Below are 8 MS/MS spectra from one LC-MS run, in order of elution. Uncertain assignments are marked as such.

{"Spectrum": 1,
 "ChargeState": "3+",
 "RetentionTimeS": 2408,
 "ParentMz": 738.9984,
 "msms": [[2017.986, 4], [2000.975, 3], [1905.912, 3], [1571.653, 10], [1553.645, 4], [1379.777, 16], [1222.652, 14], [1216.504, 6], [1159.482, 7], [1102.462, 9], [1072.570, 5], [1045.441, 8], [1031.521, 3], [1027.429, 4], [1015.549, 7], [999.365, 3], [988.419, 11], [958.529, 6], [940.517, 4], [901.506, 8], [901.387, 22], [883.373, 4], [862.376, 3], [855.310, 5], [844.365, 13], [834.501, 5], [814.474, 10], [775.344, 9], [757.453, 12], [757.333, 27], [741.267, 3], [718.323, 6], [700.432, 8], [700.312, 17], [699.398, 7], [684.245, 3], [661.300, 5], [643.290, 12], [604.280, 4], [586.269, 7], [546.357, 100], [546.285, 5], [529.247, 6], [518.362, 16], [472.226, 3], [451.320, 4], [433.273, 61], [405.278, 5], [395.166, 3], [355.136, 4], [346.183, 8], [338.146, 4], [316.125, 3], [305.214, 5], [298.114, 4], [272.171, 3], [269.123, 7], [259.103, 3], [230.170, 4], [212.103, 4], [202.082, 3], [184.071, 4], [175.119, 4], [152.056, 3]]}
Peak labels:
175.119  y1
184.071  GGS-H2O internal
202.082  GGS internal
212.103  PGG internal
259.103  GGGS internal
269.123  PGGG internal
305.214  cleaved tag
346.183  y4
405.278  a1
433.273  b1
472.226  y6-H3PO4
518.362  a2
529.247  y7-H3PO4
546.357  b2
586.269  y8-H3PO4
643.290  y9-H3PO4
684.245  y8
700.312  y10-H3PO4
700.432  b4
741.267  y9
757.333  y11-H3PO4
757.453  b5
814.474  b6
844.365  y12-H3PO4
855.310  y11
901.387  y13-H3PO4
901.506  b7
940.517  b8-H2O
958.529  b8
988.419  y14-H3PO4
999.365  y13
1015.549  b9
1045.441  y15-H3PO4
1072.570  b10
1102.462  y16-H3PO4
1159.482  y17-H3PO4
1216.504  y18-H3PO4
1571.653  y23-H3PO4
Putative peptide: [+304.2071]-QIPGGGSGGGGSGSGGGGGGS[+79.9663]GGGR (99%)
Order not shown by the fragments: P3-G4, G11-S12, G13-S14, G18-S21

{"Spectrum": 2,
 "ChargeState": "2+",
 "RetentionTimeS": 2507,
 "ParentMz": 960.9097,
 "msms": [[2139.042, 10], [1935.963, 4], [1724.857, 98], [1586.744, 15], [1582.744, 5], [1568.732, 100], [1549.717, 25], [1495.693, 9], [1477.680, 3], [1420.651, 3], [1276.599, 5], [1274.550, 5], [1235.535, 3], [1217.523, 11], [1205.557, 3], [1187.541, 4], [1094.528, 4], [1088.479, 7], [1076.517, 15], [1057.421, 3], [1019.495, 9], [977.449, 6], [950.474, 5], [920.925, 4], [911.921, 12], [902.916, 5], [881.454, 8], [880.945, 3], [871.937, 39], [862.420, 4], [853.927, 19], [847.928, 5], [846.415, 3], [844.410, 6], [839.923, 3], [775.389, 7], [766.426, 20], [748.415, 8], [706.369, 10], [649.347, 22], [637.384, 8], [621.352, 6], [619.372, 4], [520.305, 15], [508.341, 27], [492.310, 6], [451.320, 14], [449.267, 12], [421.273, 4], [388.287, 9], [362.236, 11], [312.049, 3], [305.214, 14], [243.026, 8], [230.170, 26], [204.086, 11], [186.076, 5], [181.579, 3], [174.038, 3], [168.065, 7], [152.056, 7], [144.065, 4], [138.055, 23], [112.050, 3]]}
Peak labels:
305.214  cleaved tag
362.236  b1
421.273  a2
449.267  b2
451.320  y1
492.310  a3
508.341  y2
520.305  b3
619.372  y3-H2O
621.352  a4
637.384  y3
649.347  b4
706.369  b5
748.415  y4-H2O
766.426  y4
775.389  b6-H3PO4
881.454  y5
911.921  p-H3PO4(2+)
950.474  y6-H3PO4
1057.421  b8-H3PO4
Putative peptide: [+304.2071]-GSAEGS[+79.9663]S[+79.9663]DEEGK[+304.2071] (99%)
Order not shown by the fragments: none

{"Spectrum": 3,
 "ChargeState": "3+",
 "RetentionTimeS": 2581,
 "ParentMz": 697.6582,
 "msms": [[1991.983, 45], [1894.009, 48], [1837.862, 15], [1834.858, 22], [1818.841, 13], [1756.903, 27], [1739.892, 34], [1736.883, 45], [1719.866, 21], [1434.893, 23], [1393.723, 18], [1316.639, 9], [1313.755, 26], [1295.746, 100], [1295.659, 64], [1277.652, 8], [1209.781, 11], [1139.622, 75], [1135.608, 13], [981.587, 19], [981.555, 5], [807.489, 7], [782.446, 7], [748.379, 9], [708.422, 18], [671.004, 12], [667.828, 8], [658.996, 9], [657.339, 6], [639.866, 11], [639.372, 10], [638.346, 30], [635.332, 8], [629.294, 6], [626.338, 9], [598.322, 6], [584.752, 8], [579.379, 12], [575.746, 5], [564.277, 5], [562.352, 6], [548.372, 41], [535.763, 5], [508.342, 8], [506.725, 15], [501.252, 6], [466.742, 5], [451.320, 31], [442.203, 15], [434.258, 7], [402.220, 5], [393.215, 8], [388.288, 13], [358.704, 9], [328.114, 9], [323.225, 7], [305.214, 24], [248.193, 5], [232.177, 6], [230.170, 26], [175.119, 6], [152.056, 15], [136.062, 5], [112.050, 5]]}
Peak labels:
305.214  cleaved tag
358.704  b4-H3PO4(2+)
434.258  b1
442.203  b5-H3PO4(2+)
451.320  y1
506.725  b6-H3PO4(2+)
562.352  y2-NH3
579.379  y2
708.422  y3
807.489  y4
981.555  y6
Putative peptide: [+304.2071]-ERS[+79.9663]GS[+79.9663]ESSVEQK[+304.2071] (85%)
Order not shown by the fragments: R2-E6

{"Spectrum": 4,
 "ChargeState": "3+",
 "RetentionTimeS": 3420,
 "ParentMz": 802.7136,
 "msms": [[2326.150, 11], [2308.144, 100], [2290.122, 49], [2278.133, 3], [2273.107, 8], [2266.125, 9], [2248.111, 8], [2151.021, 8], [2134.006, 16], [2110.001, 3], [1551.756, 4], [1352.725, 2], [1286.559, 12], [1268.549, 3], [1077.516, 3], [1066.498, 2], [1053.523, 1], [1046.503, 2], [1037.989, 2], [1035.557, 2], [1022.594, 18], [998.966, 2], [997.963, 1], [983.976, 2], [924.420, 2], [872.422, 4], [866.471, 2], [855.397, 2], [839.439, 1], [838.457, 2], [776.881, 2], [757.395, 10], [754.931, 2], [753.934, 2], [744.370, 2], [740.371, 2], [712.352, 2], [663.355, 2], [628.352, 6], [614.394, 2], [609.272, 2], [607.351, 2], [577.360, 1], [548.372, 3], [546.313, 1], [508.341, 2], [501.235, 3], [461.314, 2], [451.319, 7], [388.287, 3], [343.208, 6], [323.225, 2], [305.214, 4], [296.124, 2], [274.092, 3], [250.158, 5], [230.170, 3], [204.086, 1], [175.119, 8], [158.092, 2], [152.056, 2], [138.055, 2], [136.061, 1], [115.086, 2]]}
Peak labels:
158.092  y1-NH3
175.119  y1
250.158  y4(2+)
305.214  cleaved tag
343.208  y3
461.314  b1
501.235  y8(2+)
546.313  b7-H3PO4(2+)
609.272  y10(2+)
614.394  b3-NH3
628.352  y5
740.371  y6-NH3
757.395  y6
855.397  y7-NH3
872.422  y7
924.420  y16-H3PO4(2+)
1022.594  b6
1286.559  y11-H3PO4
1551.756  b11-H3PO4
Putative peptide: [+304.2071]-RGLLYDS[+79.9663]SEEDEERPAR (98%)
Order not shown by the fragments: G2-D6, S8-E9, P15-A16

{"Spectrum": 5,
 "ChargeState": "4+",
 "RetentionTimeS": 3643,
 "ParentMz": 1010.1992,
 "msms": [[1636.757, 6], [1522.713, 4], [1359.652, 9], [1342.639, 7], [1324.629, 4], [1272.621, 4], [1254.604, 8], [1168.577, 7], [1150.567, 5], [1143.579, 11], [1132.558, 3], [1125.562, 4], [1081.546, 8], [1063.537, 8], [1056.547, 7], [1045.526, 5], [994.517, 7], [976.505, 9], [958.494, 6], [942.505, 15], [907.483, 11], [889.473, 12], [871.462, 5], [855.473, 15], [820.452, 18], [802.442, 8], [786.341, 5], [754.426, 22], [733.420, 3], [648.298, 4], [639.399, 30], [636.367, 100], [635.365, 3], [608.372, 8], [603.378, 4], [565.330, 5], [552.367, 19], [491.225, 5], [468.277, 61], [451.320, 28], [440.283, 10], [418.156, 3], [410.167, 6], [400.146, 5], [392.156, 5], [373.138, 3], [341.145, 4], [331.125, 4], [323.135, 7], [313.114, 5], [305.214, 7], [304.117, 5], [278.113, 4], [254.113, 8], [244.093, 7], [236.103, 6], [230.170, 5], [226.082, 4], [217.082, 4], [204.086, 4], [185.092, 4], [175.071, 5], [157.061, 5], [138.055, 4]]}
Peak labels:
157.061  SS-H2O internal
175.071  SS internal
185.092  PS internal
217.082  SE internal
278.113  NY internal
305.214  cleaved tag
313.114  ESN-H2O internal
331.125  ESN internal
418.156  SESN internal
440.283  a1
451.320  y1
468.277  b1
552.367  y2
565.330  b2
608.372  a3
636.367  b3
639.399  y3
648.298  PSSVNY internal
733.420  b4
754.426  y4
802.442  b5-H2O
820.452  b5
855.473  y5
889.473  b6-H2O
907.483  b6
942.505  y6
976.505  b7-H2O
994.517  b7
1056.547  y7
1063.537  b8-H2O
1081.546  b8
1125.562  y8-H2O
1143.579  y8
1150.567  b9-H2O
1168.577  b9
1254.604  y9-H2O
1272.621  y9
1324.629  b11-H2O
1342.639  b11
1359.652  y10
1522.713  y11
1636.757  y12
Putative peptide: [+304.2071]-YPAPSSSSSSSSSSSSSS[+79.9663]PSSVNYSESNSTDSTK[+304.2071] (35%) or [+304.2071]-YPAPSSSSSSSSS[+79.9663]SSSSSPSSVNYSESNSTDSTK[+304.2071] (10%) or [+304.2071]-YPAPSSSSSSSSSSSSS[+79.9663]SPSSVNYSESNSTDSTK[+304.2071] (5%) or [+304.2071]-YPAPSSSSSSSSSSSS[+79.9663]SSPSSVNYSESNSTDSTK[+304.2071] (5%)
Positional isomers that this scan does not fully resolve.

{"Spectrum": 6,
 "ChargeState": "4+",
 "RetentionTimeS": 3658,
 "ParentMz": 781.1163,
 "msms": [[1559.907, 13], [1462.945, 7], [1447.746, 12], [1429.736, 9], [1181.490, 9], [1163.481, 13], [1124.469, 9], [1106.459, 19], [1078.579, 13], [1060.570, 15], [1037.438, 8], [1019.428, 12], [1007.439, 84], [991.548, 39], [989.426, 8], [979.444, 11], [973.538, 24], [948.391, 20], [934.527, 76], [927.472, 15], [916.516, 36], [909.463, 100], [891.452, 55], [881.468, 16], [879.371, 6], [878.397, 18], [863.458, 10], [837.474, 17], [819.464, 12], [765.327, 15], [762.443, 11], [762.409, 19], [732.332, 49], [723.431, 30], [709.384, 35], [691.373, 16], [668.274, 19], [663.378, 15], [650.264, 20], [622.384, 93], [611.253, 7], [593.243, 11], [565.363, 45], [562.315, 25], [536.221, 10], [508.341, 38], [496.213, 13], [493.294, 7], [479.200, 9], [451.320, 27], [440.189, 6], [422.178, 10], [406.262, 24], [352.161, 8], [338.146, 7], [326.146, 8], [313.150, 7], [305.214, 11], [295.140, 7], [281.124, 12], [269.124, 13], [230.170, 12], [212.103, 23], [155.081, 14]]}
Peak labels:
155.081  PG internal
212.103  PGG internal
269.124  PGGG internal
305.214  cleaved tag
313.150  ASGP internal
326.146  PGGGG internal
406.262  b1
451.320  y1
493.294  b2
508.341  y2
562.315  b3-H3PO4
565.363  y3
622.384  y4
709.384  b4-H3PO4
723.431  y5
762.443  y6-H2O
819.464  y7-H2O
837.474  y7
878.397  b5
909.463  b6-H3PO4
916.516  y8-H2O
934.527  y8
973.538  y9-H2O
979.444  a6
989.426  b6-H2O
991.548  y9
1007.439  b6
1060.570  y10-H2O
1078.579  y10
1429.736  y15-H2O
1447.746  y15
Putative peptide: [+304.2071]-TSS[+79.9663]FAEPGGGGGGGGGGPGGSASGPGGTGGGK[+304.2071] (95%)
Order not shown by the fragments: S3-A5, P7-G17, P18-A22

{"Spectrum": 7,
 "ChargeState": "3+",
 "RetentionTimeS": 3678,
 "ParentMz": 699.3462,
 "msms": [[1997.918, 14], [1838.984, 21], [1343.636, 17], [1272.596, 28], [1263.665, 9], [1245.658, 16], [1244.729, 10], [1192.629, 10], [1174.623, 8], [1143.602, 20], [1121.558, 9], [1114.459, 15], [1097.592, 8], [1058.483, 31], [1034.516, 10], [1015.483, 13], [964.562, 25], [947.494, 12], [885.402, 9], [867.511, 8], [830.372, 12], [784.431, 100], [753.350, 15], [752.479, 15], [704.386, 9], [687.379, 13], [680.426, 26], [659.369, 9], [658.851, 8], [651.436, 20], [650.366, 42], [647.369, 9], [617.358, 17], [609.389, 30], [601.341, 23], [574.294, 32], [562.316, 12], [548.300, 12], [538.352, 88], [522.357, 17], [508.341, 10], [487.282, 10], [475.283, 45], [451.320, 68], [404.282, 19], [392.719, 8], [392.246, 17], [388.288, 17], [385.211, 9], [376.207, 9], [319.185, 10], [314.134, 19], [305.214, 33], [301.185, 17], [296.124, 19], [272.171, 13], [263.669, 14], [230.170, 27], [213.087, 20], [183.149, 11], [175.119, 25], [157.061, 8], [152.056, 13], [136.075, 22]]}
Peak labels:
296.124  PDT-H2O internal
305.214  cleaved tag
314.134  PDT internal
392.246  b1
451.320  y1
475.283  b2-H3PO4
538.352  y2
651.436  y3
752.479  y4
753.350  b4-H2O
867.511  y5
885.402  b5
964.562  y6
1114.459  b7-H2O
Putative peptide: [+304.2071]-ST[+79.9663]PTNC[+57.0215]SPDTLSK[+304.2071] (98%)
Order not shown by the fragments: T2-N5, C6-S7

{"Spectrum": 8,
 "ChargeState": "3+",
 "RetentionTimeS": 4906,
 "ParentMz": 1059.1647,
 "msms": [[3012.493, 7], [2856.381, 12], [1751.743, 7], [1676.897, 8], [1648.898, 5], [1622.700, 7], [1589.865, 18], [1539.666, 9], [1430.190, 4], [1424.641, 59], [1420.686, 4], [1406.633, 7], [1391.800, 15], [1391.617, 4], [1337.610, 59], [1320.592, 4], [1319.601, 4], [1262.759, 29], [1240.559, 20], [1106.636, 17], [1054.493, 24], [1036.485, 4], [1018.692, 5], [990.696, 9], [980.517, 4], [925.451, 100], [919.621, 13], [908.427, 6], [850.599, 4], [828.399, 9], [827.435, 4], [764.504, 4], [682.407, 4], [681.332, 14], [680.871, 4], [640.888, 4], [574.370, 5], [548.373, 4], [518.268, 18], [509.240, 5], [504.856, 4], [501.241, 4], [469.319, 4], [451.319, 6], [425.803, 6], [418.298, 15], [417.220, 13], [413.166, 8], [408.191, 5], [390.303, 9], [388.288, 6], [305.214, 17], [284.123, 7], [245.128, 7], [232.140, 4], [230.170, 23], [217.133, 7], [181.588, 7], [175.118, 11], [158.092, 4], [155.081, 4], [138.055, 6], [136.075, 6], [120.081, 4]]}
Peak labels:
120.081  Imm-F
136.075  Imm-Y
155.081  PG internal
158.092  y1-NH3
175.118  y1
217.133  PF-CO internal
232.140  y2
245.128  PF internal
284.123  PGE internal
305.214  cleaved tag
390.303  a1
408.191  PFY internal
413.166  PGEE internal
417.220  y4
418.298  b1
425.803  b2(2+)
501.241  y5-NH3
509.240  PFYT internal
518.268  y5
574.370  b5-H3PO4(2+)
680.871  b6(2+)
681.332  y6
827.435  b9-H3PO4(2+)
828.399  y7
850.599  b2
908.427  y8-NH3
919.621  b3-H3PO4
925.451  y8
1018.692  b4-H3PO4
1036.485  y9-H2O
1054.493  y9
1240.559  y11
1262.759  b6-H3PO4
1319.601  y12-H2O
1320.592  y12-NH3
1337.610  y12
1391.800  b7-H3PO4
1406.633  y13-H2O
1424.641  y13
1539.666  y14
1622.700  y15-CH4SO
1751.743  y16-CH4SO
Putative peptide: [+304.2071]-LK[+304.2071]S[+79.9663]VEDEM[+15.9949]DSPGEEPFYTGQGR (99%)
Order not shown by the fragments: S3-D6, E7-M8, G12-E13, G19-Q20

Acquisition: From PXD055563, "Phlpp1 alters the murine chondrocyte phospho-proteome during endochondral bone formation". Sample from Mus musculus. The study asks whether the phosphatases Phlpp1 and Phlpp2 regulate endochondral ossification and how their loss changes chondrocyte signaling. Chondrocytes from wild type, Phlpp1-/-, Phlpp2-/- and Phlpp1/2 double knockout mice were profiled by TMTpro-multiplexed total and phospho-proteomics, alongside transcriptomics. Conditions of this sample: material: chondrocytes; extract: phosphopeptide enriched (Fe-NTA); fraction: 05. The sample was digested using trypsin. Note that the instrument was Orbitrap Fusion Lumos.